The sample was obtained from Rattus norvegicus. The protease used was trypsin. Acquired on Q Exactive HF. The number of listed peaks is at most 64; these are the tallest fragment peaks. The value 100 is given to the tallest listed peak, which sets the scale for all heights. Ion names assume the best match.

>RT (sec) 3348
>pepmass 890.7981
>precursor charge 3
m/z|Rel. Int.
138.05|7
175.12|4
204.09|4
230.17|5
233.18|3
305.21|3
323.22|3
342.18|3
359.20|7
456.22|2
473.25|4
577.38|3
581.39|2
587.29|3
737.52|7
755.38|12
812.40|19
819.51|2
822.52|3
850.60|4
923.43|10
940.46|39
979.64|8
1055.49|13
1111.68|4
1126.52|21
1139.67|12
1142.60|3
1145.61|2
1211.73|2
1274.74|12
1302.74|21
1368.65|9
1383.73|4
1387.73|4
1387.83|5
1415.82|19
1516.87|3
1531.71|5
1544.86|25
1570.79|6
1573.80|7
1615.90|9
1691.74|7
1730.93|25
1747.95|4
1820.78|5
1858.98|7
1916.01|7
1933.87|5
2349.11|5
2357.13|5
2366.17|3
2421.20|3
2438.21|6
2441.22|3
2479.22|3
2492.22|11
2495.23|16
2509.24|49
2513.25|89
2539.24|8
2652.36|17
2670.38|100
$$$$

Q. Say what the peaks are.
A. 175.12 -> y_1 | 305.21 -> intact tag | 342.18 -> y_3-NH3 | 359.20 -> y_3 | 456.22 -> y_4-NH3 | 473.25 -> y_4 | 587.29 -> y_5 | 737.52 -> b_1 | 755.38 -> y_7 | 812.40 -> y_8 | 850.60 -> b_2 | 923.43 -> y_9-NH3 | 940.46 -> y_9 | 979.64 -> b_3 | 1055.49 -> y_10 | 1111.68 -> a_4 | 1126.52 -> y_11 | 1139.67 -> b_4 | 1274.74 -> a_5 | 1302.74 -> b_5 | 1368.65 -> y_13 | 1387.83 -> a_6 | 1415.82 -> b_6 | 1516.87 -> a_7 | 1531.71 -> y_14 | 1544.86 -> b_7 | 1615.90 -> b_8 | 1691.74 -> y_15 | 1730.93 -> b_9 | 1820.78 -> y_16 | 1858.98 -> b_10 | 1916.01 -> b_11 | 1933.87 -> y_17 | 2670.38 -> precursor

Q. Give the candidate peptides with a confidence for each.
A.
- [TMTpro]-K[TMTpro]IEC[Carbamidomethyl]YLEADQGPANNPSR | 0.99

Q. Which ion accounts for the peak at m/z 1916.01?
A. m/z 1916.01, ion b_11, the first 11 residues (KIECYLEADQG), charge 1+.

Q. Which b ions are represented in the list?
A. b1, b2, b3, b4, b5, b6, b7, b8, b9, b10 and b11.